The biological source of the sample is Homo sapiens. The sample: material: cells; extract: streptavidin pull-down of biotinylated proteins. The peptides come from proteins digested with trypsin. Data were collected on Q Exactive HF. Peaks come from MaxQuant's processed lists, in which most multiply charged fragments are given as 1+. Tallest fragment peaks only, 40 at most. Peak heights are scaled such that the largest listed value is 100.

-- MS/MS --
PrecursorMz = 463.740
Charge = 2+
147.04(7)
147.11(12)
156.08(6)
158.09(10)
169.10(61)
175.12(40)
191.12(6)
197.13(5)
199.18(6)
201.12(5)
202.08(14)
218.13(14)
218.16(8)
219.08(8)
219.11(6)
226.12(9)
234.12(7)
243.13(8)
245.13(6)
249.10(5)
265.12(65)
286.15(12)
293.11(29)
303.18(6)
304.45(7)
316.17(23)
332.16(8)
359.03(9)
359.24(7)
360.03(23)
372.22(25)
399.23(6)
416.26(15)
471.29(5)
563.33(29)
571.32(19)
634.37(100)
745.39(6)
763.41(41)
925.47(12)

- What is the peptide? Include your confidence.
  YEAFLQR (secure)

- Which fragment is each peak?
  {"158.09": "y1-NH3", "175.12": "y1", "191.12": "internal-AF-CO", "219.11": "internal-AF", "265.12": "a2", "286.15": "y2-NH3", "293.11": "b2", "303.18": "y2", "399.23": "y3-NH3", "416.26": "y3", "563.33": "y4", "634.37": "y5", "745.39": "y6-H2O", "763.41": "y6"}

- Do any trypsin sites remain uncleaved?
  The peptide contains none.